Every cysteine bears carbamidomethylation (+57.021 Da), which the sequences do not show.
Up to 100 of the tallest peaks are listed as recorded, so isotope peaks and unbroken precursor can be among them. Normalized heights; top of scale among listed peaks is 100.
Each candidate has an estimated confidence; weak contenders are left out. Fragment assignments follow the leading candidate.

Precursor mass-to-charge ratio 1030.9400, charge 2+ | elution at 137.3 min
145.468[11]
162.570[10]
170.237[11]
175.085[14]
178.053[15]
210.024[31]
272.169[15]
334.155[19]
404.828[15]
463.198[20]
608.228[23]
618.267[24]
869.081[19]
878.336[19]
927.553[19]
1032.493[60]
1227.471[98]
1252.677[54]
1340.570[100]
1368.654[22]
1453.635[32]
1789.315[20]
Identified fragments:
y11: 1340.570
y10: 1227.471
y12: 1453.635
y5: 618.267
b6: 608.228
y7: 878.336
y2: 272.169
Proposed peptide: SSDGNFIISFDEMGECPR
Confidence: 0.90
Formula: C86H129N23O32S2 | Theoretical neutral mass: 2059.8615 Da | Precursor error: +1.9 ppm | Matched intensity: 48% | Backbone bonds with an ion: 6 of 17 | Order taken from the database: S1-F6, S9-D11, E12-M13, G14-C16, P17-R18

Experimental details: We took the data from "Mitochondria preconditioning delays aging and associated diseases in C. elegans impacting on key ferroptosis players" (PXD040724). The sample was sourced from Caenorhabditis elegans. Digestion enzyme: trypsin. Instrument = Q Exactive.